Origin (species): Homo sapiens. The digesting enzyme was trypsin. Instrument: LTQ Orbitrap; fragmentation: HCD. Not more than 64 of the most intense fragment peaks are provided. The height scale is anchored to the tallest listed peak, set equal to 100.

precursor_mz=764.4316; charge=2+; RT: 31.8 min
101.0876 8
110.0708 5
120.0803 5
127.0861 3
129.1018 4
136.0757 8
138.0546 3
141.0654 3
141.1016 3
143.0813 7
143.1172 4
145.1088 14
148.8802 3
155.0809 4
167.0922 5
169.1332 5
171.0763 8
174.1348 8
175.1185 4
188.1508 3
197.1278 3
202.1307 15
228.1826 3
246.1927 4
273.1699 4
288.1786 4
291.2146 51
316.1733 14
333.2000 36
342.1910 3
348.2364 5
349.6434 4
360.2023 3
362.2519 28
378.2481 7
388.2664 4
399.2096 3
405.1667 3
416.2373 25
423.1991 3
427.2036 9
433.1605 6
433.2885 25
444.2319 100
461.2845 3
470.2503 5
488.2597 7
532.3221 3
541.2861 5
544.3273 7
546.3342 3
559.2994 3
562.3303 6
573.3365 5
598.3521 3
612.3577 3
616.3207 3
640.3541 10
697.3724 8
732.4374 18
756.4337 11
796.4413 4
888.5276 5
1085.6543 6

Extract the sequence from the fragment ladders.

Taking the precursor at m/z 764.4316 with its charge of 2+, we get a neutral mass of 1526.849 Da.

y series | from C-terminus | start H2O + H+ (19.018):
y1 291.2146: +272.1968 = K(+144.10)
y2 362.2519: +71.0373 = A
y3 433.2885: +71.0366 = A
y4 562.3303: +129.0418 = E
y6 732.4374: +170.1071 = possibly A + V, or G + L/I
y 888.5276: +156.0902 = possibly R, or G + V
How far from the last y ion to MH+? 639.33 = an open gap

From a start of one proton (1.007), the b ions read from the N-terminal end:
b1 202.1307: +201.1234 = G with the terminal +144.10
b2 316.1733: +114.0426 = N
b3 444.2319: +128.0586 = Q
b4 541.2861: +97.0542 = P
b5 640.3541: +99.0680 = V
b6 697.3724: +57.0183 = G
b7 796.4413: +99.0689 = V

Reading, N- to C-terminus: [+144.1021]-GNQPVGV<170.1071>EAAK[+144.1021] (unresolved stretches are given as masses).

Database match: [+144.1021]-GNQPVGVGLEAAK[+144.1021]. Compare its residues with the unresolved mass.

The gap of 170.1071 is GL, calculated 170.106.
The peptide's calculated mass is 1526.866 Da.

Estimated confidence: probable, 90%
What each peak is: 143.0813 -> int(AA), 145.1088 -> cleaved tag, 169.1332 -> int(PV-CO), 174.1348 -> a1, 197.1278 -> int(PV), 202.1307 -> b1, 288.1786 -> a2, 291.2146 -> y1, 316.1733 -> b2, 362.2519 -> y2, 416.2373 -> a3, 427.2036 -> b3-NH3, 433.2885 -> y3, 444.2319 -> b3, 541.2861 -> b4, 562.3303 -> y4, 612.3577 -> a5, 640.3541 -> b5, 697.3724 -> b6, 732.4374 -> y6, 796.4413 -> b7, 888.5276 -> y8